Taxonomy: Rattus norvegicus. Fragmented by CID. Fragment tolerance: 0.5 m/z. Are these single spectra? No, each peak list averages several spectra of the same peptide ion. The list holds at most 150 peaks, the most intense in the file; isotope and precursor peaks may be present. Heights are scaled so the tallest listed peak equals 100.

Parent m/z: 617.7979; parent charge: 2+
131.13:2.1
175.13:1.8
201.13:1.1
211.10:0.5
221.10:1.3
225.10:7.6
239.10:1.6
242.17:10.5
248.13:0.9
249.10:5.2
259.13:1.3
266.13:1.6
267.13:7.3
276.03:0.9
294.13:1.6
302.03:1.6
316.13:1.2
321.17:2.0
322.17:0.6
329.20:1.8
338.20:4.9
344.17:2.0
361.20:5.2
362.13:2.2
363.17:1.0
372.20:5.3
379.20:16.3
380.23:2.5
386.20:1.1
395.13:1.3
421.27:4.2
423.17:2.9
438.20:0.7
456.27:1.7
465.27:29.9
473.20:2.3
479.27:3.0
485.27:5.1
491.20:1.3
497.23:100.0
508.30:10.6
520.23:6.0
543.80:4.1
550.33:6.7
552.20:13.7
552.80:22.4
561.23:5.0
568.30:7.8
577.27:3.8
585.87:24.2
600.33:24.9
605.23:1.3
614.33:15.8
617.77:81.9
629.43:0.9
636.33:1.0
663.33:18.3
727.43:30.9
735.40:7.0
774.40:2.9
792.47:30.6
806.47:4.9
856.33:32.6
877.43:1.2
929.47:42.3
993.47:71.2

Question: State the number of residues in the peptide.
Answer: Its length is 9 residues.

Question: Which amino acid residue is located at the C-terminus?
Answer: Arginine [R].

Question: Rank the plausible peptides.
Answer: LQHEIEM(+15.99)YR - 99%

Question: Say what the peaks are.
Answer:
* 338.20 = y2
* 485.27 = y3
* 614.33 = y4
* 727.43 = y5
* 856.33 = y6
* 993.47 = y7
* 497.23 = y7++
* 561.23 = y8++
* 242.17 = b2
* 379.20 = b3
* 508.30 = b4
* 552.20 = y8-H2O++
* 225.10 = b2-NH3
* 361.20 = b3-H2O
* 380.23 = b3 M+1

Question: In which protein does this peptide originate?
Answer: Fatty-acid amide hydrolase 1 (Faah, P97612), residues 447 to 455.